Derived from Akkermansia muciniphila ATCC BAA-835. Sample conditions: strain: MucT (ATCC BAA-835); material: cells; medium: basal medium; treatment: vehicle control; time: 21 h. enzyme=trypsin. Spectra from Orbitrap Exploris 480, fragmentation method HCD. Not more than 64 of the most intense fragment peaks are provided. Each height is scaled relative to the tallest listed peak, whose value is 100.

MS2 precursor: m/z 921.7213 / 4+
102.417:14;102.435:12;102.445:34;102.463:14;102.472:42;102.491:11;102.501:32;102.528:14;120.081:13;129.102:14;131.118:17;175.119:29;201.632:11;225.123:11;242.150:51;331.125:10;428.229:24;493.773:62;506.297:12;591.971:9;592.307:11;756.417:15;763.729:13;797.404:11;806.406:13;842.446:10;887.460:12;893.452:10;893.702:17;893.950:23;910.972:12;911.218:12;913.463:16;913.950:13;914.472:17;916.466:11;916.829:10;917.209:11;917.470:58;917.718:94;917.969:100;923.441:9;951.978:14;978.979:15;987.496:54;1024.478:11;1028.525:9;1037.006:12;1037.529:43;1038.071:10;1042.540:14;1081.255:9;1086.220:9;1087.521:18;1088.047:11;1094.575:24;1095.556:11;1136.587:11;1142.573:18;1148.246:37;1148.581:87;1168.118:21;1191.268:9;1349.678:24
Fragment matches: y1+ +R at 175.119; y3++ +AR at 201.632; y9++ at 493.773; y16++ at 887.460; y16+++ at 591.971; y17++ +E at 951.978; y18++ +A at 987.496; y29+++ at 1042.540; y30+++ +M at 1086.220; y31+++ +W at 1148.246; y32++++ +Q at 893.452; b2+ +IQ at 242.150; b3+ +W at 428.229; b14++ at 806.406; b24++ at 1349.678; y18-NH3++ at 978.979; y19-NH3++ at 1028.525; b2-NH3+ at 225.123; b14-H2O++ at 797.404; parent-H2O++++ at 917.209; parent-NH3++++ at 917.470; y16+++ isotope at 592.307; y32++++ isotope at 893.702; y32++++ 2nd isotope at 893.950; parent-NH3++++ isotope at 917.718; parent-NH3++++ 2nd isotope at 917.969; y31+++ isotope at 1148.581
Interpretation: IQWMPRPIISCANTVAENMGIRTDSPLASEARR
ID confidence: 0.90
Modified residues: none | Formula: C156H259N49O48S3 | Theoretical neutral mass: 3682.8494 Da | Precursor error: +1.8 ppm | Cleavages seen: 11 of 32 | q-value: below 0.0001 | Source protein: Ferredoxin (Amuc_1611, B2ULY7) | Location: 73-105 | Measured neutral mass: 3682.856 Da